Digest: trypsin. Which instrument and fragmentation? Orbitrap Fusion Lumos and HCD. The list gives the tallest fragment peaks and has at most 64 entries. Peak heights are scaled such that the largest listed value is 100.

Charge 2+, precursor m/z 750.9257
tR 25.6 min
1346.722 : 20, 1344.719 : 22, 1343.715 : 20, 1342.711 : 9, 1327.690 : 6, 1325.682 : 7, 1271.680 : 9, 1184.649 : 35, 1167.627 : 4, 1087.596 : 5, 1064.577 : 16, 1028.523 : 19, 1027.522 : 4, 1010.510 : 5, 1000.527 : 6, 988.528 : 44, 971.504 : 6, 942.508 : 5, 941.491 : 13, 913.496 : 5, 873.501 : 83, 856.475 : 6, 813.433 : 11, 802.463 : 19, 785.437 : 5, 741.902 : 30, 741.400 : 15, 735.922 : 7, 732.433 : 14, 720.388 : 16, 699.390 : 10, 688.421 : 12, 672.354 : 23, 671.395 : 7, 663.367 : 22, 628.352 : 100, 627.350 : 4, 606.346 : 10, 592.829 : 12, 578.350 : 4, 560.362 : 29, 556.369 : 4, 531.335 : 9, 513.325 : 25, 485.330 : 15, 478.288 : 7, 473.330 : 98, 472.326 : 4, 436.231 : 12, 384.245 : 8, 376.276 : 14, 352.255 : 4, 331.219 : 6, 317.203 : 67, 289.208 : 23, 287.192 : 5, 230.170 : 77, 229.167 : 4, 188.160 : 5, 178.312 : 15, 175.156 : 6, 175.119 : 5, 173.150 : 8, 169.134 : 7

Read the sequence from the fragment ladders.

For precursor m/z 750.9257 and charge 2+: neutral mass 1499.837 Da.

The y ions, taken from the C-terminus, build up from water plus a proton (19.018):
y1 376.276: +357.258 = K(+229.16)
y2 473.330: +97.054 = P
y3 560.362: +87.032 = S
y4 688.421: +128.059 = Q
y5 802.463: +114.042 = N
y6 873.501: +71.038 = A
y7 988.528: +115.027 = a gap consistent with D
y8 1087.596: +99.068 = V
y9 1184.649: +97.053 = P
What remains between the final y ion and the whole peptide (MH+)? 316.20 = S with the terminal +229.16

b series, read from the N-terminus, beginning at a proton (1.007):
b1 317.203: +316.196 = S with the terminal +229.16
b3 513.325: +196.122 = a gap that fits P + V (order open)
b4 628.352: +115.027 = a gap consistent with D
b5 699.390: +71.038 = A
b6 813.433: +114.043 = N
b7 941.491: +128.058 = Q
b8 1028.523: +87.032 = S
From: last b ion; to: whole peptide (MH+ - H2O); difference: 454.31 = a gap that fits K(+229.16) + P (order open)

From these steps alone: (tmt)-SPV{115.027}ANQSPK(tmt).

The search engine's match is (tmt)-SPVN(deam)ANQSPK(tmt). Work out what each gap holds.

115.027 = N(deam) (calculated 115.027)
Calculated mass 1499.835 Da; observed 1499.837 Da.

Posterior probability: 99%
Peaks accounted for: intact tag (230.170), a1 (289.208), b1 (317.203), y1 (376.276), y2 (473.330), a3 (485.330), b3 (513.325), y3 (560.362), y9^2 (592.829), b4 (628.352), y4-NH3 (671.395), y4 (688.421), b5 (699.390), y5-NH3 (785.437), y5 (802.463), b6 (813.433), y6-NH3 (856.475), y6 (873.501), a7 (913.496), b7 (941.491), y7-NH3 (971.504), y7 (988.528), a8 (1000.527), b8-H2O (1010.510), b8 (1028.523), y8 (1087.596), y9-NH3 (1167.627), y9 (1184.649)